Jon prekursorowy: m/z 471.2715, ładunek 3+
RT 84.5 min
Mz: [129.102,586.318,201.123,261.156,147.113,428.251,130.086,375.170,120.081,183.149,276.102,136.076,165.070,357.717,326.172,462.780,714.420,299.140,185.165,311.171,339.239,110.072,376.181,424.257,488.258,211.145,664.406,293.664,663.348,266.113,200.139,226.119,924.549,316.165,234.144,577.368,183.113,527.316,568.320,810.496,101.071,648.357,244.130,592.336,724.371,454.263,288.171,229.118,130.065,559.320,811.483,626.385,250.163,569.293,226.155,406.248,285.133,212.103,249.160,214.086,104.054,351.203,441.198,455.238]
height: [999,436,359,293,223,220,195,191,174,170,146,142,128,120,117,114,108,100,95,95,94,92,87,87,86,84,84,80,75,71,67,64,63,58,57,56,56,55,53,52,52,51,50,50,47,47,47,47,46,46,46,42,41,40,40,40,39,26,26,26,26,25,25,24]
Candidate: M[Oxidation]QVIPLKPLDNK (prob. 0.99)
PTMs: oxidation on M1; Molecular formula: C63H110N16O18S; Calculated monoisotopic mass: 1410.7905 Da; Error: +1.6 ppm; Cleavages seen: 8 of 11; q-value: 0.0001; Measured neutral mass: 1410.793 Da
Fragment ions:
147.113 → y1
261.156 → y2
376.181 → y3
586.318 → y5
293.664 → y5^2+
714.420 → y6
357.717 → y6^2+
924.549 → y8
462.780 → y8^2+
276.102 → b2
375.170 → b3
488.258 → b4
129.102 → y1-H2O
130.086 → y1-NH3
244.130 → y2-NH3
569.293 → y5-NH3
454.263 → y8-NH3^2+
212.103 → b2-CH4SO
311.171 → b3-CH4SO
424.257 → b4-CH4SO
326.172 → internal PLD
339.239 → internal PLK
664.406 → internal PLKPLD
101.071 → Imm-Q
104.054 → Imm-M

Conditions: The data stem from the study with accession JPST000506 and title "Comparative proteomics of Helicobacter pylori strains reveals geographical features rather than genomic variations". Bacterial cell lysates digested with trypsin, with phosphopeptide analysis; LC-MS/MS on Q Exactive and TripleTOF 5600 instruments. enzyme=trypsin.